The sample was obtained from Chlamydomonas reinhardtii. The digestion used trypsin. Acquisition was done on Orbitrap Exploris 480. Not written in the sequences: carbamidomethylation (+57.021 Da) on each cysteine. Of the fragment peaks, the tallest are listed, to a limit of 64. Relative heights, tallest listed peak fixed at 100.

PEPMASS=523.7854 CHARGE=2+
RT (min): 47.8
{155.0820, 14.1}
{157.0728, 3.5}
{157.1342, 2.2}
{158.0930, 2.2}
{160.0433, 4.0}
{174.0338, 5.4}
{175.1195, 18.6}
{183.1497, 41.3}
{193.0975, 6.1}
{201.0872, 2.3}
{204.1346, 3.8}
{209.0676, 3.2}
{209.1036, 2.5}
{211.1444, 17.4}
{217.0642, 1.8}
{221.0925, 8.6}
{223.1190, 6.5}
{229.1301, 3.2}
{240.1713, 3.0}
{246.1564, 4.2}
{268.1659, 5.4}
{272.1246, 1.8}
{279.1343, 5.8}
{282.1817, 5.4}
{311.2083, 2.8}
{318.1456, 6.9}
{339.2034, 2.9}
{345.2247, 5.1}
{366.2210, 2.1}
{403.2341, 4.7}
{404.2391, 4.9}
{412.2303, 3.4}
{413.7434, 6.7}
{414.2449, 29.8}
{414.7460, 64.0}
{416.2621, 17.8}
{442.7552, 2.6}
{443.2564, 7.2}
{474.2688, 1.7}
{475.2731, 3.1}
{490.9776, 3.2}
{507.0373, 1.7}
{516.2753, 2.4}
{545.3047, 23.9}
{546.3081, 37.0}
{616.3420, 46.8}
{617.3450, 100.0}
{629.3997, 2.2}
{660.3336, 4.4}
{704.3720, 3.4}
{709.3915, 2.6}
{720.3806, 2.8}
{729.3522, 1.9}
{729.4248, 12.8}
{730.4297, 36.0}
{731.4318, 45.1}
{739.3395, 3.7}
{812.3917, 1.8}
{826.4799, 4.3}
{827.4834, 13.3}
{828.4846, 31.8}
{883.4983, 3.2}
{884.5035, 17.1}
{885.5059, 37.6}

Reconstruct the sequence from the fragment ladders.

Precursor m/z 523.7854 at 2+ works out to 1045.556 Da neutral mass.

y ions read from the C-terminal end; the starting point is water plus a proton (19.018):
y1 175.1195: +156.1017 = R
y2 246.1564: +71.0369 = A
y3 345.2247: +99.0683 = V
y4 416.2621: +71.0374 = A
y5 545.3047: +129.0426 = E
y6 616.3420: +71.0373 = A
y7 729.4248: +113.0828 = L/I
y8 826.4799: +97.0551 = P
y9 883.4983: +57.0184 = G
Remaining mass between the last y ion and MH+: 163.07 = Y

b series from the N-terminal end, starting value H+ (1.007):
b2 221.0925: +220.0852 = a gap consistent with G + Y
b3 318.1456: +97.0531 = P

The matching sequence is YGPLAEAVAR, which has a calculated mass of 1045.556 Da. The steps do not tell L from I, so the letters chosen there are not shown by the ladders.

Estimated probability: 0.99
Fragment assignments:
- y1-NH3, 158.09
- y1, 175.12
- a2, 193.10
- b2, 221.09
- y2-NH3, 229.13
- y2, 246.16
- int(GPL), 268.17
- int(AEA), 272.12
- int(PLA), 282.18
- b3, 318.15
- int(GPLA), 339.20
- y3, 345.22
- y8^2, 413.74
- y4, 416.26
- y5, 545.30
- y6, 616.34
- y7, 729.42
- y8, 826.48
- y9, 883.50